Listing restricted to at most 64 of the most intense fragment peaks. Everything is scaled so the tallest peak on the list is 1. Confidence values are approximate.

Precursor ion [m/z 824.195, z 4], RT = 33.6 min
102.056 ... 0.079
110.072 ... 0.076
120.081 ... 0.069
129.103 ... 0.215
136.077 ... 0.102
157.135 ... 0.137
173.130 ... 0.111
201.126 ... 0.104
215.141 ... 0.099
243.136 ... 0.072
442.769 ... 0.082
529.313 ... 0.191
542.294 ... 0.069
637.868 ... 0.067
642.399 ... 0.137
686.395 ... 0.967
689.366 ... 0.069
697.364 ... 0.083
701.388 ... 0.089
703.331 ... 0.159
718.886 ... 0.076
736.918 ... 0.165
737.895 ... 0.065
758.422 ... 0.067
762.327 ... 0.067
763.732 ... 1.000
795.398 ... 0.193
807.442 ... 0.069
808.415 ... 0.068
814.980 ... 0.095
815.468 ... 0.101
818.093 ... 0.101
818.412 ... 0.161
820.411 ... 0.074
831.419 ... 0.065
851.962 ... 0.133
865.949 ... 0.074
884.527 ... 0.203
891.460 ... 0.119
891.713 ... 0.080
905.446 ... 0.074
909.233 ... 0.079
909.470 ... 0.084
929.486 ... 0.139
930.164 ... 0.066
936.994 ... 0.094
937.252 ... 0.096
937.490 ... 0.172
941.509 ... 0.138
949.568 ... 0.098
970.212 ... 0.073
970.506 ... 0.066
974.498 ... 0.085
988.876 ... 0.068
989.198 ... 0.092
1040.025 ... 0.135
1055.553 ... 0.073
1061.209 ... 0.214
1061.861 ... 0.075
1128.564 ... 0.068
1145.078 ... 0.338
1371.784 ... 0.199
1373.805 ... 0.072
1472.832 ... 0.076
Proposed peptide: ISEGSSSNIFAVKDGVMVTPPLDGHILPGVTR
Est. probability: 90%
Modified residues: none
Calculated monoisotopic mass: 3292.7126 Da
Protein match: D-alanine aminotransferase (DEACI_1381, A0A8S0VWN3)
Position in protein: 178-209
Organism: Acididesulfobacillus acetoxydans
Measured neutral mass: 3292.751 Da
Labelled peaks: y13²⁺ = 686.395, y13 = 1371.784, y5 = 529.313, y14²⁺ = 736.918, y6 = 642.399, a2 = 173.130, b2 = 201.126, y9 = 949.568, y20³⁺ = 701.388, imm. E = 102.056, imm. H = 110.072, y14 = 1472.832, imm. F = 120.081, y29³⁺ = 988.876, y12²⁺ = 637.868, b8 = 762.327

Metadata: Source organism: Acididesulfobacillus acetoxydans. The sample: strain: DSM 29876; material: cells; medium: anoxic basal medium with glycerol and yeast extract; time: mid-exponential phase; treatment: nitrate as electron acceptor (20 mM nitrate). The peptides come from proteins digested with trypsin. Precursors were fragmented using HCD; instrument: Orbitrap Exploris 480.